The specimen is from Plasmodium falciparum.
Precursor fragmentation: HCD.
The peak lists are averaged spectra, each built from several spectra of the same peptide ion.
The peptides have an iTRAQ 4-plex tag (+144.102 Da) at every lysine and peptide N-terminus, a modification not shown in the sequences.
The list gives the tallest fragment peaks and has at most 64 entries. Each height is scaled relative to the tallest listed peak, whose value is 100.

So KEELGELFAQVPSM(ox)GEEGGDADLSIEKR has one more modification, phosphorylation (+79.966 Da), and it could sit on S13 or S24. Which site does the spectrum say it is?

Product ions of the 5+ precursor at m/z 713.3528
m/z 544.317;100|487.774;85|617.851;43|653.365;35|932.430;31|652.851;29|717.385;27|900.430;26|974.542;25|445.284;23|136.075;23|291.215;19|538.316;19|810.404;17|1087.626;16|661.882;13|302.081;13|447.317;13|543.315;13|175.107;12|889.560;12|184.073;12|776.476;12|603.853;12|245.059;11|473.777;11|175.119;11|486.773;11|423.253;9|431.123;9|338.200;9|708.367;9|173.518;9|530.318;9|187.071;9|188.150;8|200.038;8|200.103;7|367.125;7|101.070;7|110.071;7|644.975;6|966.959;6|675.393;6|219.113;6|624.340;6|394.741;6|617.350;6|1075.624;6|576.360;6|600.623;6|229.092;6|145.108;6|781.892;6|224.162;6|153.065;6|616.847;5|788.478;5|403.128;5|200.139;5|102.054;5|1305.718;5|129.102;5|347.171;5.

The modified residue is S13: KEELGELFAQVPS(ph)M(ox)GEEGGDADLSIEKR. Agreement with y6(2+) at 445.284, y8(2+) at 538.316 and y11(2+) at 652.851 is found for S13 but not for S24.

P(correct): 0.99
Peak identities: 175.119 y1 | 447.317 y2 | 224.162 y2(2+) | 576.360 y3 | 776.476 y5 | 889.560 y6 | 445.284 y6(2+) | 1075.624 y8 | 538.316 y8(2+) | 624.340 y10(2+) | 652.851 y11(2+) | 781.892 y13(2+) | 810.404 y14(2+) | 675.393 b3 | 338.200 b3(2+) | 788.478 b4 | 394.741 b4(2+) | 423.253 b5(2+) | 974.542 b6 | 487.774 b6(2+) | 1087.626 b7 | 544.317 b7(2+) | 617.851 b8(2+) | 653.365 b9(2+) | 966.959 y17-98(2+) | 187.071 int GE | 200.103 int AQ | 219.113 int FA | 347.171 int FAQ | 101.070 imm. Q | 102.054 imm. E | 145.108 whole tag